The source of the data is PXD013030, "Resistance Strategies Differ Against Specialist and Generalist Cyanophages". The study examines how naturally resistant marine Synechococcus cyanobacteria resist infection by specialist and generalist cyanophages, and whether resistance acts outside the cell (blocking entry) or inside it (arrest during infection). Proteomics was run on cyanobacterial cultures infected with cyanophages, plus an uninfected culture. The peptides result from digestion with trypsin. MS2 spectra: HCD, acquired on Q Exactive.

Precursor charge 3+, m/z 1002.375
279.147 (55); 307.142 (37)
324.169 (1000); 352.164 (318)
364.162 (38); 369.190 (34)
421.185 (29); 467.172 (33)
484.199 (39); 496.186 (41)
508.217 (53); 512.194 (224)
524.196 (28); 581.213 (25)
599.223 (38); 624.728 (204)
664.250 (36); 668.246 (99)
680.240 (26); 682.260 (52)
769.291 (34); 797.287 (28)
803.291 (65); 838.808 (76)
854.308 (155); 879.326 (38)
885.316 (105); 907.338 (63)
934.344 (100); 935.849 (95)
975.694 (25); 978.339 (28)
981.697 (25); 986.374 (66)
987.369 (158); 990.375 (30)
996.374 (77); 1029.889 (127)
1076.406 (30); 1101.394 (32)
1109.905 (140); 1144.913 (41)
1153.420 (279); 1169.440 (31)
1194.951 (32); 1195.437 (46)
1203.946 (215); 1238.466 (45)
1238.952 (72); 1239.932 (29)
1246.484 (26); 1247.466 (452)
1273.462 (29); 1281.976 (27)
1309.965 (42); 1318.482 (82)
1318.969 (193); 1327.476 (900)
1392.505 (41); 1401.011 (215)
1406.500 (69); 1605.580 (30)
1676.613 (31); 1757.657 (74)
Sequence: (cam)-FFC(cam)STSC(cam)STGHANNEPC(cam)HGEGSC(cam)GC(cam)K, probability 0.80
Measured neutral mass: 3004.103 Da
Assignments:
279.147 (55) "unknown"; 307.142 (37) "y2"
324.169 (1000) "a2"; 352.164 (318) "b2"
364.162 (38) "y3"; 369.190 (34) "unknown"
421.185 (29) "unknown"; 467.172 (33) "unknown"
484.199 (39) "a3"; 496.186 (41) "y9^2"
508.217 (53) "unknown"; 512.194 (224) "b3"
524.196 (28) "y4"; 581.213 (25) "b4-18"
599.223 (38) "b4"; 624.728 (204) "y11^2"
664.250 (36) "unknown"; 668.246 (99) "y6"
680.240 (26) "y12-18^2"; 682.260 (52) "b5-18"
769.291 (34) "b6-18"; 797.287 (28) "y7"
803.291 (65) "y14^2"; 838.808 (76) "y15^2"
854.308 (155) "y8"; 879.326 (38) "b15^2"
885.316 (105) "y24^3"; 907.338 (63) "y16^2"
934.344 (100) "y25^3"; 935.849 (95) "y17^2"
975.694 (25) "unknown"; 978.339 (28) "unknown"
981.697 (25) "unknown"; 986.374 (66) "y18^2"
987.369 (158) "unknown"; 990.375 (30) "unknown"
996.374 (77) "precursor-18^3"; 1029.889 (127) "y19^2"
1076.406 (30) "b18^2"; 1101.394 (32) "y20-17^2"
1109.905 (140) "y20^2"; 1144.913 (41) "y21-17^2"
1153.420 (279) "y21^2"; 1169.440 (31) "b20^2"
1194.951 (32) "unknown"; 1195.437 (46) "y22-17^2"
1203.946 (215) "y22^2"; 1238.466 (45) "unknown"
1238.952 (72) "y23-17^2"; 1239.932 (29) "unknown"
1246.484 (26) "unknown"; 1247.466 (452) "y23^2"
1273.462 (29) "unknown"; 1281.976 (27) "unknown"
1309.965 (42) "unknown"; 1318.482 (82) "unknown"
1318.969 (193) "y24-17^2"; 1327.476 (900) "y24^2"
1392.505 (41) "y25-17^2"; 1401.011 (215) "y25^2"
1406.500 (69) "unknown"; 1605.580 (30) "y14"
1676.613 (31) "y15"; 1757.657 (74) "b15"